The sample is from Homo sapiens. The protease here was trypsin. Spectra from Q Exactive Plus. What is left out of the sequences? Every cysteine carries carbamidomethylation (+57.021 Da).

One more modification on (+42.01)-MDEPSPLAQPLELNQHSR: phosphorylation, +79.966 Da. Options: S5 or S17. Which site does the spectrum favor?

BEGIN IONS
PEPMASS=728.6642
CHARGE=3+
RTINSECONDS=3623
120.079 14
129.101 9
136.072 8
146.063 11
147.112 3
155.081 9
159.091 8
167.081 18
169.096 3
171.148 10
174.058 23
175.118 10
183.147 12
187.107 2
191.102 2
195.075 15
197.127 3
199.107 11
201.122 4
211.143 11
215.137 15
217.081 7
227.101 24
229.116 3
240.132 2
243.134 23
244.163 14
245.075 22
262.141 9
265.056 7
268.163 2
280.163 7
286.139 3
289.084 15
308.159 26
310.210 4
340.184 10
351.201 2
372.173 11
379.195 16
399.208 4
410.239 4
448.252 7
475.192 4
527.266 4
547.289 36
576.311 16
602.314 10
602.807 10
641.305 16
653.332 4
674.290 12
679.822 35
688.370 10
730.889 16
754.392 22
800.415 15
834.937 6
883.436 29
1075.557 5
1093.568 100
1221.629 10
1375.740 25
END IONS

Ion(s) y9^2 at 547.289, y7 at 883.436 and y9 at 1093.568: match for S5, no match for S17. The site of modification is S5; the peptide is (+42.01)-MDEPS(+79.97)PLAQPLELNQHSR.

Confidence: 0.99
Annotated peaks:
a1 146.063
b1 174.058
y1 175.118
y3-18^2 191.102
b2 289.084
int(PLE) 340.184
y3 399.208
int(PLAQ) 410.239
int(PS(+79.97)PL) 475.192
y4 527.266
y9^2 547.289
y10-18^2 602.314
y10-17^2 602.807
y5 641.305
int(PS(+79.97)PLAQ) 674.290
y6 754.392
y15-98^2 834.937
y7 883.436
y9-18 1075.557
y9 1093.568
y10 1221.629